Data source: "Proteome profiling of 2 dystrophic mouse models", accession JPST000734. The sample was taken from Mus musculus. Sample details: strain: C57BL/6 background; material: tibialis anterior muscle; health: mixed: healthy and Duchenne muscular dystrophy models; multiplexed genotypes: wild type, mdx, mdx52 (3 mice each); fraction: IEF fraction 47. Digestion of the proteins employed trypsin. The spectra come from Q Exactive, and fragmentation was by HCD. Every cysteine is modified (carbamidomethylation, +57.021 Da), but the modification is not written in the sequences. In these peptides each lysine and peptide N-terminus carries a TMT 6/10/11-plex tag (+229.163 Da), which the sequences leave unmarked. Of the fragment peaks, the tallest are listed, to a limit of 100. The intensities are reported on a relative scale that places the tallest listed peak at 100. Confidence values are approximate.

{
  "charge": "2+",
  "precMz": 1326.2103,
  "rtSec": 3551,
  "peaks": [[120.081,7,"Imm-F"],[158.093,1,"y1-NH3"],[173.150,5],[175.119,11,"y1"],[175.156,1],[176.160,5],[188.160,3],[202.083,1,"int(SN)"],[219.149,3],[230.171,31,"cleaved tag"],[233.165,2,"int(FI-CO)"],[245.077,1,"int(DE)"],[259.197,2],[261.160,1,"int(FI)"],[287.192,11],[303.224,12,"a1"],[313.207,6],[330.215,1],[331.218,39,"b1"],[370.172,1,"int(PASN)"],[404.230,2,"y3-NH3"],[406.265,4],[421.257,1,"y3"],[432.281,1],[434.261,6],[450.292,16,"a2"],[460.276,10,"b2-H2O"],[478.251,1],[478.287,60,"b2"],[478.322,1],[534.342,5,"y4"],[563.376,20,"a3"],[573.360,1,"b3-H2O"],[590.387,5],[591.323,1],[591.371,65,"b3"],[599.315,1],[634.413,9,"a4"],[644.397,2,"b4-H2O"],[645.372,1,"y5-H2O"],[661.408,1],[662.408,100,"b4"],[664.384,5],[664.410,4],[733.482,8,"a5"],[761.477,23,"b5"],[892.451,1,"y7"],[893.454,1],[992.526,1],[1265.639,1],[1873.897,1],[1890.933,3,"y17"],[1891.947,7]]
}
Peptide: TFIAVPASNSGLCIVNDELFVR
Reliability: high
Elemental formula: C116[13C]4H192N29[15N]O35S
Precursor error: +2.6 ppm
Matched intensity: 85%
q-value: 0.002
Taxon: Mus musculus
Stretches of unproven order: P6-V15, N16-E18, F20-V21